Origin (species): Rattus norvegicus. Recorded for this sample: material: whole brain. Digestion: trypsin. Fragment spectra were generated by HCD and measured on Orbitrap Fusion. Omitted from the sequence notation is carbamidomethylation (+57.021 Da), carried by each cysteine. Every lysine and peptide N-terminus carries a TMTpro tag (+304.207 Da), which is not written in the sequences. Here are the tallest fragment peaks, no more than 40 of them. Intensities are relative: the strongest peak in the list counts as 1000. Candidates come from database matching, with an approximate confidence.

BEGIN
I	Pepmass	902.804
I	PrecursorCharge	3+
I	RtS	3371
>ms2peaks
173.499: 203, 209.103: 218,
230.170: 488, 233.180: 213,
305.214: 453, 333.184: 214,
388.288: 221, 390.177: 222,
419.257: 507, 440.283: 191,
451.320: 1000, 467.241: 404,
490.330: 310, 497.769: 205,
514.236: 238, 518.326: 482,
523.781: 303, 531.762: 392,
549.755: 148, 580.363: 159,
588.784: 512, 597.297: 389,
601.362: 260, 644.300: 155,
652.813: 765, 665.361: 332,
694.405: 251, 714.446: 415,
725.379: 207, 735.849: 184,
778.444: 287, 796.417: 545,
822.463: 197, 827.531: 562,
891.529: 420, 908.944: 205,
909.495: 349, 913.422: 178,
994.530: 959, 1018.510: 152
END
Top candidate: NVM(+15.99)LLPVGSADDGAHSQNEK
Probability correct: 99%
Matched intensity: 45% | Cleavages seen: 11 of 19 | Order not shown by the fragments: P6-A14
Peak labels:
305.21 tag ion
419.26 b1+
451.32 y1+
490.33 a2+
518.33 b2+
523.78 y6++
580.36 y2+
601.36 b3-CH4SO+
665.36 b3+
694.41 y3+
714.45 b4-CH4SO+
778.44 b4+
822.46 y4+
827.53 b5-CH4SO+
891.53 b5+
909.50 y5+